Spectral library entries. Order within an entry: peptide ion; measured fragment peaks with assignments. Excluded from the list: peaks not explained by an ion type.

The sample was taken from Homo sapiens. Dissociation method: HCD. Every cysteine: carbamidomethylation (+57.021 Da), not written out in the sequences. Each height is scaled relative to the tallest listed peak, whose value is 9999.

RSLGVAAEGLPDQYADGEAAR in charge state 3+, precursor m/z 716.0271
101.0714   1016 immonium Q
102.0555   1460 immonium E
136.0760   3867 immonium Y
173.1289   1313 int. SL-CO
175.1192   4351 y1
185.0922   1205 int. PD-CO
187.0717   1021 int. EG
201.1235   1164 int. SL
213.0869   3009 int. PD
258.1079   1134 int. AEG
317.1944   1386 y3
328.1982   1371 b7^2
341.1458   5102 int. PDQ
392.7198   1019 b8^2
421.2307   1378 b9^2
503.2579   5032 y5
513.3152   1337 b5
584.3528   2358 b6
588.2549   1557 y11-NH3^2
596.7655   6728 y11^2
618.2842   3193 y6
655.3937   1865 b7
689.3199   7265 y7
784.4357   1724 b8
841.4541   9802 b9
852.3845   3922 y8
926.5425   5135 a10
954.5371   9999 b10
963.4271   1506 y9-NH3
980.4411   2026 y9
1095.4667   1919 y10
1192.5242   6555 y11
Reliability: very strong

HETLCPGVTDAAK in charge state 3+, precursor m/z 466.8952
102.0553   1422 immonium E
110.0715   8442 immonium H
127.0866   1673 int. PG-CO
129.1023   8568 y1-H2O
130.0862   2113 y1-NH3
133.0429   9999 immonium C(cam)
147.1125   3437 y1
155.0813   2474 int. PG
187.1438   2417 int. TL-CO
201.1230   1091 y2-NH3
215.1388   929 int. TL
218.1500   1241 y2
244.1290   1130 y5-H2O^2
249.0986   1323 b2-H2O
254.1491   1230 int. PGV
258.1084   1048 int. DAA
267.1083   5209 b2
288.1191   1064 int. TDA
289.1857   1986 y3
350.1454   1394 b3-H2O
355.1980   1091 int. PGVT
368.1555   4802 b3
379.7047   3454 y8^2
404.2136   1354 y4
463.2303   2800 b4-H2O
470.2240   1838 int. PGVTD
481.2398   5761 b4
505.2610   4167 y5
604.3311   2247 y6
641.2677   3188 b5
661.3506   5219 y7
758.4031   7963 y8
Reliability: very strong